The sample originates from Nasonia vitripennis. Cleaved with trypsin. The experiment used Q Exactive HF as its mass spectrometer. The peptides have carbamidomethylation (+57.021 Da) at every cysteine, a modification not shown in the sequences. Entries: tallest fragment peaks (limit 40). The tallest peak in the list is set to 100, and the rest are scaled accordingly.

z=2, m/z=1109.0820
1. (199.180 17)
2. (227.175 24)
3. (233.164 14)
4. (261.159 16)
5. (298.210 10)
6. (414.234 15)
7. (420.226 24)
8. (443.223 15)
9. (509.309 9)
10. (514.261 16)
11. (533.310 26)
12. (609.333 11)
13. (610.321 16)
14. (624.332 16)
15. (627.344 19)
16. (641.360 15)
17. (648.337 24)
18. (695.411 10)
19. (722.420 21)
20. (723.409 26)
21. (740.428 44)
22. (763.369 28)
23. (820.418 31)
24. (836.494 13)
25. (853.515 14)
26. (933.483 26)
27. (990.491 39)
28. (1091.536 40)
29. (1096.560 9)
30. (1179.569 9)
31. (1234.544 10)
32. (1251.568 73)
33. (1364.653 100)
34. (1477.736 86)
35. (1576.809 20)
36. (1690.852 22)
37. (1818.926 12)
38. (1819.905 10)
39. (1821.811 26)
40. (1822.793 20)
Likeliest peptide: ILATGANVILCTGGIDDLCLK
Conf.: confident, 99%
Molecular formula: C95H165N25O31S2
Monoisotopic mass: 2216.1545 Da
Mass error: -2.3 ppm
Explained intensity: 72%
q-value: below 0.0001
Protein: T-complex protein 1 subunit alpha (100115577, A0A7M7G490)
Protein's organism: Nasonia vitripennis
Order not shown by the fragments: T4-A6, G13-I15, C19-K21
Fragment annotation:
1. (199.180 17) (a(2))
2. (227.175 24) (b(2))
3. (233.164 14) (none)
4. (261.159 16) (none)
5. (298.210 10) (b(3))
6. (414.234 15) (none)
7. (420.226 24) (y(3))
8. (443.223 15) (none)
9. (509.309 9) (b(6)-H2O)
10. (514.261 16) (none)
11. (533.310 26) (y(4))
12. (609.333 11) (none)
13. (610.321 16) (none)
14. (624.332 16) (b(7)-NH3)
15. (627.344 19) (none)
16. (641.360 15) (b(7))
17. (648.337 24) (y(5))
18. (695.411 10) (none)
19. (722.420 21) (b(8)-H2O)
20. (723.409 26) (b(8)-NH3)
21. (740.428 44) (b(8))
22. (763.369 28) (y(6))
23. (820.418 31) (none)
24. (836.494 13) (b(9)-NH3)
25. (853.515 14) (b(9))
26. (933.483 26) (none)
27. (990.491 39) (y(9))
28. (1091.536 40) (y(10))
29. (1096.560 9) (none)
30. (1179.569 9) (none)
31. (1234.544 10) (y(11)-NH3)
32. (1251.568 73) (y(11))
33. (1364.653 100) (y(12))
34. (1477.736 86) (y(13))
35. (1576.809 20) (y(14))
36. (1690.852 22) (y(15))
37. (1818.926 12) (none)
38. (1819.905 10) (none)
39. (1821.811 26) (none)
40. (1822.793 20) (none)